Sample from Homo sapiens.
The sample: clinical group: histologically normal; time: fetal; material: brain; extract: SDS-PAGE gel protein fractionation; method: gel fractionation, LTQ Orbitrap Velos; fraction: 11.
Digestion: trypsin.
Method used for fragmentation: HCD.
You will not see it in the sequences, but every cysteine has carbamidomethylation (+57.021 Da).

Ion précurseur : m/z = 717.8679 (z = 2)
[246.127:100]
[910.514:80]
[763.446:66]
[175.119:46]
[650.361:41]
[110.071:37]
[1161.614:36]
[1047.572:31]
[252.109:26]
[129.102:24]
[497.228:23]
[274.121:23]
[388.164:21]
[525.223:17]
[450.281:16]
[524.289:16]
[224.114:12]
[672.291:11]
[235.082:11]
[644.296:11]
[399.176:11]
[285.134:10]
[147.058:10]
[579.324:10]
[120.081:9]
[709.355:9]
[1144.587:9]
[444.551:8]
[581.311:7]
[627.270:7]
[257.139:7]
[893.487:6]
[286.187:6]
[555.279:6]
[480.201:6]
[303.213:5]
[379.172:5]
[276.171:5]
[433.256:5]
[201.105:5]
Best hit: (carb)-MVNHFIAEFKR
P(correct): 99%
PTMs: carbamylation on the N-terminus
Molecular formula: C65H99N19O16S
Mass error: -1.8 ppm
Taxon: Homo sapiens
Neutral mass: 1433.721 Da
Order taken from the database: M1-V2
Peak identities:
[246.127:100] [a2]
[910.514:80] [y7]
[763.446:66] [y6]
[175.119:46] [y1]
[650.361:41] [y5]
[110.071:37] [immonium H]
[1161.614:36] [y9]
[1047.572:31] [y8]
[252.109:26] [NH internal]
[129.102:24] [n/a]
[497.228:23] [a4]
[274.121:23] [b2]
[388.164:21] [b3]
[525.223:17] [b4]
[450.281:16] [y3]
[524.289:16] [y8(2+)]
[224.114:12] [NH-28 internal]
[672.291:11] [b5]
[235.082:11] [n/a]
[644.296:11] [a5]
[399.176:11] [NHF internal]
[285.134:10] [HF internal]
[147.058:10] [a1]
[579.324:10] [y4]
[120.081:9] [immonium F]
[709.355:9] [precursor-17(2+)]
[1144.587:9] [y9-17]
[444.551:8] [n/a]
[581.311:7] [y9(2+)]
[627.270:7] [n/a]
[257.139:7] [HF-28 internal]
[893.487:6] [y7-17]
[286.187:6] [y2-17]
[555.279:6] [n/a]
[480.201:6] [n/a]
[303.213:5] [y2]
[379.172:5] [n/a]
[276.171:5] [FK internal]
[433.256:5] [y3-17]
[201.105:5] [n/a]